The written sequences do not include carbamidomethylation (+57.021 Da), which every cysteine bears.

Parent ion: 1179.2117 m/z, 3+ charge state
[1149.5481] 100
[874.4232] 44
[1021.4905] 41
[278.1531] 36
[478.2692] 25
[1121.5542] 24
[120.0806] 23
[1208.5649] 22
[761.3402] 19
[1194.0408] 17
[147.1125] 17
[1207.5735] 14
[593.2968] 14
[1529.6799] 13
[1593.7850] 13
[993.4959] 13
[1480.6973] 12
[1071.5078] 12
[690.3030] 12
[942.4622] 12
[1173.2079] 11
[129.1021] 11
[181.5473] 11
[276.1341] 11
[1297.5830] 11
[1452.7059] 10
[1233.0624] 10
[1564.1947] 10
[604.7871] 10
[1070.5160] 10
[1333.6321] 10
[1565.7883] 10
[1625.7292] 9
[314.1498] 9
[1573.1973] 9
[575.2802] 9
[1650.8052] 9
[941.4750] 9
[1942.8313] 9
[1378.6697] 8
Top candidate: FRCPEALFQPSFLGMESCGIHETTFN(+0.98)SIMK - 0.99
Formula: C156H235N39O47S4
Mass error: +1.5 ppm
Matched intensity: 92%
Bond coverage: 19 of 29
Neutral mass: 3534.613 Da
Explained peaks:
mz,ion
120.0806,imm F
129.1021,y1-H2O
147.1125,y1
276.1341,int. FQ
278.1531,y2
478.2692,y4
575.2802,b9^2
593.2968,y5
604.7871,y10^2
690.3030,b5
761.3402,b6
874.4232,b7
942.4622,y8
993.4959,a8
1021.4905,b8
1071.5078,y9
1121.5542,a9
1149.5481,b9
1173.2079,parent-H2O^3
1194.0408,y21^2
1208.5649,y10
1233.0624,b21^2
1297.5830,b22^2
1333.6321,b11
1378.6697,y12
1452.7059,a12
1480.6973,b12
1529.6799,b26^2
1564.1947,b27-H2O^2
1565.7883,a13
1573.1973,b27^2
1593.7850,b13
1625.7292,y14
1650.8052,b14
1942.8313,y17

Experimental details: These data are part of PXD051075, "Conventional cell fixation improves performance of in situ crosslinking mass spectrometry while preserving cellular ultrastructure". The study's record names Escherichia coli and Homo sapiens. Conditions of this sample: strain: A549; material: cells; treatment: 4% formaldehyde fixation; dose: 1 mM labeling reagent; time: 30 min labeling; medium: Ham's F-12K with 10% FBS. The sample was digested using trypsin. The peptide ions were fragmented by HCD; the mass spectrometer was Orbitrap Eclipse.